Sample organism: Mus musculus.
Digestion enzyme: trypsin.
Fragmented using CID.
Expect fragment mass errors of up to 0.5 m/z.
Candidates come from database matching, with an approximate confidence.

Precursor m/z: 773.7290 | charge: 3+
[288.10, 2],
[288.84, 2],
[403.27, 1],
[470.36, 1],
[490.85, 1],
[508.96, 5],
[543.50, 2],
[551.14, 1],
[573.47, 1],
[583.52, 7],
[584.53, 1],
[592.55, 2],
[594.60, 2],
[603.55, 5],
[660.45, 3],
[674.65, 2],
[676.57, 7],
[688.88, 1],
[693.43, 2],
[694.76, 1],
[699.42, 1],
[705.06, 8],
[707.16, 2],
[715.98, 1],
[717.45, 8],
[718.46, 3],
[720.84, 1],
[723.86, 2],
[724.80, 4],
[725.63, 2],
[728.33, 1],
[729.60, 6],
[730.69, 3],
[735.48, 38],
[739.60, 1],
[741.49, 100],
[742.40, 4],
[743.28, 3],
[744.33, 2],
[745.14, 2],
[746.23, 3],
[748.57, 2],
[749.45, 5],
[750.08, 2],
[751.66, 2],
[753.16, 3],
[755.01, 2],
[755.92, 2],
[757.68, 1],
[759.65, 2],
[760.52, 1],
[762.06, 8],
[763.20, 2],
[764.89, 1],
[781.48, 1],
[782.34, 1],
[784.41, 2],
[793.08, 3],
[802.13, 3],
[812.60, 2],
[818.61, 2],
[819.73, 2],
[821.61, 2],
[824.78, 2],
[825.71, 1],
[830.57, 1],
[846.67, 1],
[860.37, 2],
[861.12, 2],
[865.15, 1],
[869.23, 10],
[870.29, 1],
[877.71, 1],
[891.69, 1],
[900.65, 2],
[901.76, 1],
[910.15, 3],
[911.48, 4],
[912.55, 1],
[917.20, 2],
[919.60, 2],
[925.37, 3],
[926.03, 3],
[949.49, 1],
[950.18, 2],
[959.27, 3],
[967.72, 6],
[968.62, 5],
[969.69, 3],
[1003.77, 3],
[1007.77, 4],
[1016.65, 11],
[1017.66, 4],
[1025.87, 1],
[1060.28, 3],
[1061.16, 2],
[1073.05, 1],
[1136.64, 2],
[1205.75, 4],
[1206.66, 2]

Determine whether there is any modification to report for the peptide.
Reportable modification: yes; phosphorylation on S13.

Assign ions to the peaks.
y11-H3PO4++ = 543.50; b5 = 583.52; b5 M+1 = 584.53; y11++ = 592.55; b13-H3PO4++ = 603.55; y6 = 660.45; y13++ = 676.57; y14++ = 705.06; y7 = 717.45; y7 M+1 = 718.46; p-H3PO4+++ = 741.49; b15++ = 751.66; b16-H3PO4++ = 753.16; b16++ = 802.13; y8 = 818.61; y18++ = 869.23; b9 = 911.48; b9 M+1 = 912.55; b20++ = 959.27; b21-H3PO4++ = 967.72; y20++ = 1003.77; y10 or b21++ = 1016.65; y21++ = 1060.28; b13-H3PO4 = 1205.75; b13-H3PO4 M+1 = 1206.66

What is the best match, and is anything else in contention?
TVIRLPSGSGPAS(ph)PTTGSAVDIR
Confidence: confident, 99%

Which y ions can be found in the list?
y6, y7, y8, y11, y13, y14, y18, y20 and y21.

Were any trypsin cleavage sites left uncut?
The peptide has 1, after R4.

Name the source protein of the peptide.
AHNAK nucleoprotein (Ahnak, E9Q616), residues 205 to 227.

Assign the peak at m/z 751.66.
The m/z 751.66 peak is b15++, meaning the first 15 residues (TVIRLPSGSGPASPT), charge 2+.